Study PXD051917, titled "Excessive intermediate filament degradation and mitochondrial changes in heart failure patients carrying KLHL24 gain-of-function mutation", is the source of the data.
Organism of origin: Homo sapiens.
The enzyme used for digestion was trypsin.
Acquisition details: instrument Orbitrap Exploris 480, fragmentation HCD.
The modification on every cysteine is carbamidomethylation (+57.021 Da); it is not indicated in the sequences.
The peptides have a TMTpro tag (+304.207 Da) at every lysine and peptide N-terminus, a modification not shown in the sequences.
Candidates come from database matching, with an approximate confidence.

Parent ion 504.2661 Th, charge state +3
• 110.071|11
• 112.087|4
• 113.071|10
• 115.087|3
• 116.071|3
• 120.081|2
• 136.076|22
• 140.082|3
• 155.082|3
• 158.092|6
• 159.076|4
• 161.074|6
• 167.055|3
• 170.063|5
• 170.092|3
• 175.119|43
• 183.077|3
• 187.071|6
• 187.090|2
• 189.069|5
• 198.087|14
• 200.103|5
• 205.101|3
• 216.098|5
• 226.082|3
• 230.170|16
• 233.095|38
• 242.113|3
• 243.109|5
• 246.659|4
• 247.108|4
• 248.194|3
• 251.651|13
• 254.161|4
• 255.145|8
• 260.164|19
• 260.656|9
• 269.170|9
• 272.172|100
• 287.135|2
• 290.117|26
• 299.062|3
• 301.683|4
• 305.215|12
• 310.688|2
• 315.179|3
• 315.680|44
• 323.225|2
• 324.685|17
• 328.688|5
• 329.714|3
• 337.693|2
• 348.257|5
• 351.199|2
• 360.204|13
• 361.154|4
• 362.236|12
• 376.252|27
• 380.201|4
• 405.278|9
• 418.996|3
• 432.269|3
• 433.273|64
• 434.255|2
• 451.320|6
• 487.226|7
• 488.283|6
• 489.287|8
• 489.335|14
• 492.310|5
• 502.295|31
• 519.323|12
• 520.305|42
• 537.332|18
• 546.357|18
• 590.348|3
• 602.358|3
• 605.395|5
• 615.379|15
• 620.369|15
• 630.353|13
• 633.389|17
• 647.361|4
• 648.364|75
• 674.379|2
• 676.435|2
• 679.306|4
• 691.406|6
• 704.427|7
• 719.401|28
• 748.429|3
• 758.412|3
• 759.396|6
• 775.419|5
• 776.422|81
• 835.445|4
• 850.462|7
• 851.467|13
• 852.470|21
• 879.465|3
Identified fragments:
272.17	y2
175.12	y1
376.25	b1
136.08	immonium Y
546.36	b3
633.39	b4
615.38	b4-H2O
198.09	int. GSA-H2O
489.34	b2
305.22	tag ion
255.15	y2-NH3
704.43	b5
158.09	y1-NH3
216.10	int. GSA
605.40	a4
348.26	a1
679.31	y5
112.09	immonium R-NH3
254.16	y2-H2O
287.14	int. SAQ
676.44	a5
Candidate: ALGSAQYEDPR
How sure: firm
Precursor mass error: +1.1 ppm
Explained intensity: 28%
Cleavages seen: 8 of 10
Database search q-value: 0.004
Source protein: Death-inducer obliterator 1 (DIDO1, Q9BTC0)
Precursor neutral mass: 1509.776 Da
Order not fixed by the main ion series: Y7-D9